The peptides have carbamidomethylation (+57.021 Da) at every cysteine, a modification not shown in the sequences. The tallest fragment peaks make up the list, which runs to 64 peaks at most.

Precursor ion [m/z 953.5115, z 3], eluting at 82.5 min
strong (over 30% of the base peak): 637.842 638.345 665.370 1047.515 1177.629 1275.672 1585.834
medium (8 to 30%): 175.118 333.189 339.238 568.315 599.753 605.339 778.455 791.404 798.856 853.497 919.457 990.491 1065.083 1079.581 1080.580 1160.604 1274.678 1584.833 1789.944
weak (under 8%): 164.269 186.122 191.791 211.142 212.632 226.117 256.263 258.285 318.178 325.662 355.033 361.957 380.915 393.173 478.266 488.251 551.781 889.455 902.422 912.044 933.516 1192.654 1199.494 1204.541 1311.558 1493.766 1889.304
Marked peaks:
y6 665.37
y12^2+ 637.84
y11 1177.63
y12 isotope 1275.67
y12 1274.68
b15 1584.83
y6^2+ 333.19
y10 1080.58
PLK internal 339.24
y1 175.12
y11-17 1160.60
y5 568.32
y7 778.46
b5-18 488.25
b4 393.17
Putative IDs:
1. GSTFLPEPLKPQAAFPPQSSLPPPAQR 0.90
Chemical formula: C132H204N34O37
Theoretical neutral mass: 2857.5127 Da
Precursor mass error: +0.0 ppm
Bonds covered: 8 of 26
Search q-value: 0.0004
Species: Homo sapiens
Observed mass: 2857.513 Da
Residues whose order the peaks leave open: G1-F4, L5-F15, Q18-S20, P23-Q26

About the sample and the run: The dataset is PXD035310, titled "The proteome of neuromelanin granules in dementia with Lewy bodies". The specimen is from Homo sapiens. Protease used: trypsin. Spectra from Orbitrap Fusion Lumos, fragmentation method HCD.